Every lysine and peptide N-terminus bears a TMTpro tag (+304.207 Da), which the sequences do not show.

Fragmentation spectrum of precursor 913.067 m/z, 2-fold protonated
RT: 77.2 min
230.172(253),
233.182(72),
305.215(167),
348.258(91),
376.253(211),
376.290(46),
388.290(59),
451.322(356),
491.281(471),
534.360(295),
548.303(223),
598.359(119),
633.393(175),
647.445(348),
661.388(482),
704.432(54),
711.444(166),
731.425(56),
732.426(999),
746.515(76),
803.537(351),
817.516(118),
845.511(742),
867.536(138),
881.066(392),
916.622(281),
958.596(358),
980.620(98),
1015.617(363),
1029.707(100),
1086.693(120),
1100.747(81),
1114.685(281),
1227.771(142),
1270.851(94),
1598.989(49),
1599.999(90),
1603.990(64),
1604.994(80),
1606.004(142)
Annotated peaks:
- y_1 +K, 451.32
- y_2 +M(ox), 598.36
- y_3 +L, 711.44
- y_5 +GV, 867.54
- y_6 +L, 980.62
- b_1 +A, 376.25
- b_2 +D, 491.28
- b_3 +G, 548.30
- b_4 +L, 661.39
- b_5 +A, 732.43
- b_6 +I, 845.51
- b_7 +L, 958.60
- b_8 +G, 1015.62
- b_9 +V, 1114.69
- b_10 +L, 1227.77
- y_2-64, 534.36
- y_3-64, 647.45
- y_4-64, 746.52
- y_5-64, 803.54
- y_6-64, 916.62
- y_7-64, 1029.71
- y_8-64, 1100.75
- y_10-64, 1270.85
- a_1, 348.26
- a_4, 633.39
- a_5, 704.43
- a_6, 817.52
- a_9, 1086.69
- parent-64^2+, 881.07
- cleaved tag, 305.22
Putative peptide: ADGLAILGVLM(ox)K, 99%
Theoretical neutral mass: 1824.1040 Da | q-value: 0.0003 | Precursor neutral mass: 1824.119 Da | Stretches of unproven order: none

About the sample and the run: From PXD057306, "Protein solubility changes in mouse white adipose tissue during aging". organism=Mus musculus. Cleavage enzyme: trypsin. Instrument: Q Exactive HF (fragmentation by HCD).